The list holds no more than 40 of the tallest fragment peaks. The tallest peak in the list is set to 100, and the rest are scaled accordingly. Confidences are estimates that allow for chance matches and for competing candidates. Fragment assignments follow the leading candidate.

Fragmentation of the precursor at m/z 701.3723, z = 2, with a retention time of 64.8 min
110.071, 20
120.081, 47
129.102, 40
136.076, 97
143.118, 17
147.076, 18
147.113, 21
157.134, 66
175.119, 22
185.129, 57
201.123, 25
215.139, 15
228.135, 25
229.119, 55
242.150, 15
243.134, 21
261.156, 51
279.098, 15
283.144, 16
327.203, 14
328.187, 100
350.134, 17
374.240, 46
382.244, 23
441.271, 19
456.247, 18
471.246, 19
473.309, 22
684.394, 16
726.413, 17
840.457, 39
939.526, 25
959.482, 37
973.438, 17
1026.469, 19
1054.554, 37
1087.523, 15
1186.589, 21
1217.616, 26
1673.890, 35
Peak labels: H immonium at 110.071 | Y immonium at 136.076 | a2 at 157.134 | b2 at 185.129 | int. AYD at 350.134 | y3 at 382.244 | y7 at 726.413 | y8 at 840.457 | y9 at 939.526 | y10 at 1054.554 | y11 at 1217.616
Matches: {"IAYDVNSGSLHIL": "confident, 99%"}
Error: +0.0 ppm; Bonds covered: 6 of 12; Order taken from the database: I1-A2, S7-L10, H11-L13

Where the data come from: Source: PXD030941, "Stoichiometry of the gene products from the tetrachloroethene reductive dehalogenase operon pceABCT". Digestion of the proteins employed trypsin. Instrument of acquisition: Orbitrap Exploris 480.